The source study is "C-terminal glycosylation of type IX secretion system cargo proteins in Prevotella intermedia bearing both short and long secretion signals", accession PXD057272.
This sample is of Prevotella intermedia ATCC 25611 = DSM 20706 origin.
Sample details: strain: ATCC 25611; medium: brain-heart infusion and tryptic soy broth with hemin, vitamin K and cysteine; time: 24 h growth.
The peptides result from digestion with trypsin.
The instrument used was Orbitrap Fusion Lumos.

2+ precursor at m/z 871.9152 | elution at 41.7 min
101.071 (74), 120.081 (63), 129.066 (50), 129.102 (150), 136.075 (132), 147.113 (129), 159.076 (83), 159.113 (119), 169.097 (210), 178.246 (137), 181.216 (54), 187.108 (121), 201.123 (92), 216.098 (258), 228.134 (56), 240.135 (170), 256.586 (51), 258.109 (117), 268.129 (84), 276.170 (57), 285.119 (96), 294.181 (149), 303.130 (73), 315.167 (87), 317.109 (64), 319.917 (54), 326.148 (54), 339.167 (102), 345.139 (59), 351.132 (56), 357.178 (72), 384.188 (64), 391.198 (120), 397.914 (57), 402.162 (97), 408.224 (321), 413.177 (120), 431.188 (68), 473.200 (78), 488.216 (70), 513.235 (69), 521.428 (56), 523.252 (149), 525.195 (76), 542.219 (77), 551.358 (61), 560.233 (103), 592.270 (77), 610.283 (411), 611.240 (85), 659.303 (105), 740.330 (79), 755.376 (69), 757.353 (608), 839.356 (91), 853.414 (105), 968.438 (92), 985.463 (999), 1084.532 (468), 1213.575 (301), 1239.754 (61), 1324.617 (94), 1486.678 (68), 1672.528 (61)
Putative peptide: VSAGSQEVDIFSDNFK
Posterior probability: 99%
PTMs: none
Mass error: -0.0 ppm
Cleavages seen: 11 of 15
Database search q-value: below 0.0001
Precursor neutral mass: 1741.816 Da
Annotated peaks:
- 147.113: y1
- 294.181: y2
- 408.224: y3
- 523.252: y4
- 610.283: y5
- 757.353: y6
- 985.463: y8
- 1084.532: y9
- 1213.575: y10
- 187.108: b2
- 315.167: b4
- 659.303: b7
- 129.102: y1-H2O
- 276.170: y2-H2O
- 391.198: y3-NH3
- 592.270: y5-H2O
- 740.330: y6-NH3
- 853.414: y7-NH3
- 968.438: y8-NH3
- 1324.617: y11-NH3
- 169.097: b2-H2O
- 240.135: b3-H2O
- 384.188: b5-H2O
- 513.235: b6-NH3
- 159.113: a2
- 129.066: internal-AG
- 159.076: internal-SA
- 216.098: internal-SQ
- 258.109: internal-QE
- 303.130: internal-SAGS
- 317.109: internal-SDN
- 339.167: internal-QEV-H2O
- 345.139: internal-SQE
- 357.178: internal-QEV
- 402.162: internal-GSQE
- 101.071: immonium Q
- 120.081: immonium F